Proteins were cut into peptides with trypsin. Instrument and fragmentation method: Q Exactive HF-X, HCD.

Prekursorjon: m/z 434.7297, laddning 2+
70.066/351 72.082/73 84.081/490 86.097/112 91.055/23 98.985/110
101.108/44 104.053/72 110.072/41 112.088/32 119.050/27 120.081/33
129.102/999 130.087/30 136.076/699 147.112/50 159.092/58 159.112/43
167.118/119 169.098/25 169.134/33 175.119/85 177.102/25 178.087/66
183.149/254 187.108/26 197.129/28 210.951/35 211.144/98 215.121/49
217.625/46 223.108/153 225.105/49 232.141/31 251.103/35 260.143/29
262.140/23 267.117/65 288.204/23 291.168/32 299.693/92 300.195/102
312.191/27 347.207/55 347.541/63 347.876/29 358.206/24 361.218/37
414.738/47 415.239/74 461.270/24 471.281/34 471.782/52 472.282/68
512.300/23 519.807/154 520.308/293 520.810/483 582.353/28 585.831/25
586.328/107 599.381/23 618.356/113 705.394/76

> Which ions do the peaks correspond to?
- y1 +R, 175.119
- y3 +SV, 361.218
- y6 +GSL, 618.356
- y7 +S, 705.394
- b2 +YS, 251.103
- a2, 223.108
- LSV internal, 300.195
- V immonium, 72.082
- L/I immonium, 86.097
- R-NH3 immonium, 112.088
- Y immonium, 136.076

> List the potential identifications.
YSGSLSVR, probable